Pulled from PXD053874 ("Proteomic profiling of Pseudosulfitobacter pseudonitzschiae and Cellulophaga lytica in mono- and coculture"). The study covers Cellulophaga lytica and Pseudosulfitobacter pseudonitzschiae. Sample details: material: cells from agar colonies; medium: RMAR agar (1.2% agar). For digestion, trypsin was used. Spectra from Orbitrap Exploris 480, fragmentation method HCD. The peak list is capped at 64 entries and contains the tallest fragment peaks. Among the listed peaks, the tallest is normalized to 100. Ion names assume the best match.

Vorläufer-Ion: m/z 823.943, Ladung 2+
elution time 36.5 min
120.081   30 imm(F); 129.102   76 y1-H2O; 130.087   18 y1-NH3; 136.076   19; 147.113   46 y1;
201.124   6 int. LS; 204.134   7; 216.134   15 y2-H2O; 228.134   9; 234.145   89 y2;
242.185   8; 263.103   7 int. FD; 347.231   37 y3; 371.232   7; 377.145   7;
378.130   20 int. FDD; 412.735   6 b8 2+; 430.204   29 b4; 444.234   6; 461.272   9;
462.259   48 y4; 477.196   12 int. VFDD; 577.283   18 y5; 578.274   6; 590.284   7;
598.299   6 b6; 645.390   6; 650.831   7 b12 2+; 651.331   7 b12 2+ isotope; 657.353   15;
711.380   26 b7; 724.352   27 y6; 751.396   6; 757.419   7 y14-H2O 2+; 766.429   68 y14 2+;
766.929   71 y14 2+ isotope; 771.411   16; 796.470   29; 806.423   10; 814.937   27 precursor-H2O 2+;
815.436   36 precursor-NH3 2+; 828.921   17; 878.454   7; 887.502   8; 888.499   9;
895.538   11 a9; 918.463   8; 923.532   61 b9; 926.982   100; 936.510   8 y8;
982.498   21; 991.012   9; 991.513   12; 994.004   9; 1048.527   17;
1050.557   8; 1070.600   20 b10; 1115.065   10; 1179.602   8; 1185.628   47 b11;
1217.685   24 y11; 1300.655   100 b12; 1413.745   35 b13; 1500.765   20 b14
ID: DTGRPALIVFDDLSK, 0.99
Modified residues: none | Matched intensity: 72% | Bonds covered: 11 of 14 | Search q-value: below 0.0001 | Species: Cellulophaga lytica | Order taken from the database: T2-R4, P5-A6